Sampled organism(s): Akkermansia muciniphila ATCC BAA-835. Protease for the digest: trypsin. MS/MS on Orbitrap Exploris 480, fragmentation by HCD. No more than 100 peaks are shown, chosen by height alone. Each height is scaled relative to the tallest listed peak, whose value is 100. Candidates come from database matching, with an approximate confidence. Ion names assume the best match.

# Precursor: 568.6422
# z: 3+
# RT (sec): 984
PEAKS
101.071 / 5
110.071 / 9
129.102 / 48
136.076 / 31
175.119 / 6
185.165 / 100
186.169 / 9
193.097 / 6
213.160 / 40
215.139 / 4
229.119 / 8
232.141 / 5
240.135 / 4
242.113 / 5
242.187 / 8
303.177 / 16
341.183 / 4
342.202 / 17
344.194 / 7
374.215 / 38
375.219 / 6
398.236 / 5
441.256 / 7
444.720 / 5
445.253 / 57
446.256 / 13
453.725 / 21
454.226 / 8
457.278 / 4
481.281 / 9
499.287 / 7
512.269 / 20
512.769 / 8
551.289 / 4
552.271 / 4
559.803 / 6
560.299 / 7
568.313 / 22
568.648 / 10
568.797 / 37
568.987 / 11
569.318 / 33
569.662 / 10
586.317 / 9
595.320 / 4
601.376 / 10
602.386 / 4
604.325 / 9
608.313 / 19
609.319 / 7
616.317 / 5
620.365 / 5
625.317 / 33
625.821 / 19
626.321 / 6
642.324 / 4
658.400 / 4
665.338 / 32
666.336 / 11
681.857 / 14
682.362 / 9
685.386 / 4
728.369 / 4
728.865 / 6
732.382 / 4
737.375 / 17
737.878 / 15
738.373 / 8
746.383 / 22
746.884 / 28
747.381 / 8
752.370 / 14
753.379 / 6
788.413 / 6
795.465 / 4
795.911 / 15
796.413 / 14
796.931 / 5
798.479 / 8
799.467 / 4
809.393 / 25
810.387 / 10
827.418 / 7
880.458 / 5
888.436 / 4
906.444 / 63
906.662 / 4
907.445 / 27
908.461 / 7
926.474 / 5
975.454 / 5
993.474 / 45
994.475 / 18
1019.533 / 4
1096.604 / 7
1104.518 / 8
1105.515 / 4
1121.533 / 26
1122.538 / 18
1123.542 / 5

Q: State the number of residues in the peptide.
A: A total of 17 residues.

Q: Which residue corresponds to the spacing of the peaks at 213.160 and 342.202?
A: The spacing comes out at 129.042. That corresponds to glutamate (E), residue mass 129.043.

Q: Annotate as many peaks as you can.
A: 175.119 [y(1)], 232.141 [y(2)], 303.177 [y(3)], 374.215 [y(4)], 445.253 [y(5)], 608.313 [y(6)], 665.338 [y(7)], 752.370 [y(8)], 809.393 [y(9)], 906.444 [y(10)], 453.725 [y(10) 2+], 993.474 [y(11)], 1121.533 [y(12)], 625.317 [y(13) 2+], 681.857 [y(14) 2+], 746.383 [y(15) 2+], 795.911 [y(16) 2+], 213.160 [b(2)], 342.202 [b(3)], 798.479 [b(7)], 1096.604 [b(11)], 888.436 [y(10)-H2O], 444.720 [y(10)-H2O 2+], 975.454 [y(11)-H2O], 1104.518 [y(12)-NH3], 552.271 [y(12)-H2O 2+], 616.317 [y(13)-H2O 2+], 737.375 [y(15)-H2O 2+], 185.165 [a(2)], 229.119 [internal VE], 242.113 [internal SPG], 242.187 [internal IK], 344.194 [internal KQS], 457.278 [internal IKQS], 499.287 [internal EIKQ], 101.071 [immonium Q], 136.076 [immonium Y], 186.169 [a(2) M+1], 375.219 [y(4) M+1], 446.256 [y(5) M+1], 454.226 [y(10) 2+ M+1], 609.319 [y(6) M+1], 625.821 [y(13) 2+ M+1], 626.321 [y(13) 2+ M+2], 666.336 [y(7) M+1], 682.362 [y(14) 2+ M+1], 737.878 [y(15)-H2O 2+ M+1], 738.373 [y(15)-H2O 2+ M+2], 746.884 [y(15) 2+ M+1], 747.381 [y(15) 2+ M+2], 753.379 [y(8) M+1], 796.413 [y(16) 2+ M+1], 907.445 [y(10) M+1], 994.475 [y(11) M+1], 1105.515 [y(12)-NH3 M+1], 1122.538 [y(12) M+1], 1123.542 [y(12) M+2]

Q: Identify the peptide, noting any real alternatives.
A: IVEIKQSPGSGYAAAGR - secure, 99%